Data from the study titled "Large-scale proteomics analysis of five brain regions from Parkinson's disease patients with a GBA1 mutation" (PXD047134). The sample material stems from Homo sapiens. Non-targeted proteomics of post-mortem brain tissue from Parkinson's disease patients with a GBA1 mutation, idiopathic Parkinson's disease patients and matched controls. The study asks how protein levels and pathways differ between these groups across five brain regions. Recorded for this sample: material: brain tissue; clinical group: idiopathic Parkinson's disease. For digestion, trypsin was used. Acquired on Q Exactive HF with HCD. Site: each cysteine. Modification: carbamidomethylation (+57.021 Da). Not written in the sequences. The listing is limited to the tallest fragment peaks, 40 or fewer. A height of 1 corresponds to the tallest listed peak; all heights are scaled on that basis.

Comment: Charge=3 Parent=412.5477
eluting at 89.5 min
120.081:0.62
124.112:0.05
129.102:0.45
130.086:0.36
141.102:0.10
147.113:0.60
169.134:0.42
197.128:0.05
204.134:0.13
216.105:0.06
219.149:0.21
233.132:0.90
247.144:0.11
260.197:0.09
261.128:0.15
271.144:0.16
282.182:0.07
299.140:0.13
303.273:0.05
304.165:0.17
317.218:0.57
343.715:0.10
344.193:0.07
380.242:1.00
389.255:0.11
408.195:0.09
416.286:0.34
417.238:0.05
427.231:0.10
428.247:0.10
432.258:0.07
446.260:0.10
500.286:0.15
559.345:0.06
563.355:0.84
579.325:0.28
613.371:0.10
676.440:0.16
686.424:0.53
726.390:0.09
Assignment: DKDGNFLELGK - almost certain
Modified residues: none | Error: +1.5 ppm | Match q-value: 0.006 | Taxon: Homo sapiens | Observed mass: 1234.621 Da | Order not fixed by the main ion series: D1-F6
Assignments: 120.08: F immonium; 129.10: y1-H2O; 130.09: y1-NH3; 147.11: y1; 204.13: y2; 317.22: y3; 428.25: y4-H2O; 446.26: y4; 559.35: y5
Apparently also in the isolation window: M(ox)IFVGIK, charge 2, m/z 412.24; its peaks: 260.20: y2; 261.13: b2; 408.20: b3; 416.29: y4; 563.36: y5; 676.44: y6